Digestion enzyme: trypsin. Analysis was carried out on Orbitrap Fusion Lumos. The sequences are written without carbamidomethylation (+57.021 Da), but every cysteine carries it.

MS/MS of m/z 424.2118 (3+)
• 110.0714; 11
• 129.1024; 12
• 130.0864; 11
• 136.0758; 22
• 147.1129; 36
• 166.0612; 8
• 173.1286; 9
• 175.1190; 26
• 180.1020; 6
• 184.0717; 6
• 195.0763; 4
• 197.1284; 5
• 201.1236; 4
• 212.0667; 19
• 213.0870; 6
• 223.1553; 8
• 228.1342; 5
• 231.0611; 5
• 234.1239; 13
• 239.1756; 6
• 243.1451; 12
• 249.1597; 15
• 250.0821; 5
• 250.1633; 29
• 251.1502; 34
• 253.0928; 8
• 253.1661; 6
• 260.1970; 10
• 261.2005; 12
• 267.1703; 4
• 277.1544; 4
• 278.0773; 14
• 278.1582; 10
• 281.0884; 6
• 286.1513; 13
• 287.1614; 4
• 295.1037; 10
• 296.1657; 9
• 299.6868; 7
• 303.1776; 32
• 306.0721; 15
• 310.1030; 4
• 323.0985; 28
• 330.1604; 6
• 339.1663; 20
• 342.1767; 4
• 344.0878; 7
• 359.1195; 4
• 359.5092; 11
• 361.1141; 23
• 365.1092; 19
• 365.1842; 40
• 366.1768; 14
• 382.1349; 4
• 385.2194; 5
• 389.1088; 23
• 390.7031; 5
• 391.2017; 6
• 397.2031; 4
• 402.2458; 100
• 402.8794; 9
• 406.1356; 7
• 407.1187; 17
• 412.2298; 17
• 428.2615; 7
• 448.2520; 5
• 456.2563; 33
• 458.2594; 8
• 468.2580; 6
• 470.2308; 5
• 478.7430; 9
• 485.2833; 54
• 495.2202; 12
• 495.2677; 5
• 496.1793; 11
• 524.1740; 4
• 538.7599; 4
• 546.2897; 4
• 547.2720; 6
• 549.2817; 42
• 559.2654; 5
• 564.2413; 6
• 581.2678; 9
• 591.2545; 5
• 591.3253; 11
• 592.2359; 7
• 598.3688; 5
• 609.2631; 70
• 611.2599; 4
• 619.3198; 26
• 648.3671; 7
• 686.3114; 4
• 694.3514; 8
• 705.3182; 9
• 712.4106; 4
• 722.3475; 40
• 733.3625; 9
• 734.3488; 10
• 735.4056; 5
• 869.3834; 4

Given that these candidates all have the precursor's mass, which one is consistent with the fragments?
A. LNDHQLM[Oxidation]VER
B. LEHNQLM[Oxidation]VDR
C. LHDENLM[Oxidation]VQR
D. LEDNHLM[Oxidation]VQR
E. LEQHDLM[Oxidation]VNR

Option: C; peptide: LHDENLM[Oxidation]VQR. For the b and y ions, the match counts are 2 for A, 1 for B, 10 for C, 7 for D and 1 for E.

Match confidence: 0.99
Identified fragments:
immonium H 110.0714
y1+ 175.1190
a2+ 223.1553
b2+ 251.1502
y2-NH3+ 286.1513
y2+ 303.1776
int DEN 359.1195
b3+ 366.1768
int HDE 382.1349
y3-NH3+ 385.2194
y3+ 402.2458
precursor-CH4SO+++ 402.8794
y4-CH4SO+ 485.2833
b4+ 495.2202
int HDEN 496.1793
y4+ 549.2817
a5+ 581.2678
b5-H2O+ 591.2545
b5-NH3+ 592.2359
y5-CH4SO+ 598.3688
b5+ 609.2631
a6+ 694.3514
b6-NH3+ 705.3182
y6-CH4SO+ 712.4106
b6+ 722.3475
b7+ 869.3834